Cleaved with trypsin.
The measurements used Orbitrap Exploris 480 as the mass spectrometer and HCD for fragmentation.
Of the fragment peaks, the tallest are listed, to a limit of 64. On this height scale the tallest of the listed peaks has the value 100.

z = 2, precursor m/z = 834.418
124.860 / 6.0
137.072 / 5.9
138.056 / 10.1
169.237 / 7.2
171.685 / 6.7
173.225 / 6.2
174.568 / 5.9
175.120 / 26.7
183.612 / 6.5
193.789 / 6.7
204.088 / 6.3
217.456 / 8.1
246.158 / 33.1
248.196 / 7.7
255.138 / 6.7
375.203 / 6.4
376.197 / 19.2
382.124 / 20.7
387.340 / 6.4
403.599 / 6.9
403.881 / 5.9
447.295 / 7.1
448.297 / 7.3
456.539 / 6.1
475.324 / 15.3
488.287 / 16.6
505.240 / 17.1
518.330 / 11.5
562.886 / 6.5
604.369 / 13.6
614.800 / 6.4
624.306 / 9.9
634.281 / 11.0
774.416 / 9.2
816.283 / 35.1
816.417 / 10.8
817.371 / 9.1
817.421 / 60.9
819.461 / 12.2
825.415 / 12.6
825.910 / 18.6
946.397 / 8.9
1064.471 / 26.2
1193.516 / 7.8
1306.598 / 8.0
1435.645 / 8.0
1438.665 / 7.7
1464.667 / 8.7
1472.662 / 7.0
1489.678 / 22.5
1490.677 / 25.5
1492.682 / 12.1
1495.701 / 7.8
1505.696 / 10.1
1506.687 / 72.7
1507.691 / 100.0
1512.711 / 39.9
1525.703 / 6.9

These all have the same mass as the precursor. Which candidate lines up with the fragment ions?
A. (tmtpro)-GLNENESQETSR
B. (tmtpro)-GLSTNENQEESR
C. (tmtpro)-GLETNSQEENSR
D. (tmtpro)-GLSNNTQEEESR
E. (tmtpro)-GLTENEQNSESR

C, sequence (tmtpro)-GLETNSQEENSR. A count of matched b and y ions gives 4 for A, 4 for B, 10 for C, 4 for D and 5 for E.

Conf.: secure
Peak assignments:
  175.12 y1
  376.20 y3
  505.24 y4
  634.28 y5
  1064.47 y9
  1193.52 y10
  1306.60 y11
  475.32 b2
  604.37 b3
  819.46 b5
  946.40 y8-NH3
  825.42 parent-H2O++
  825.91 parent-NH3++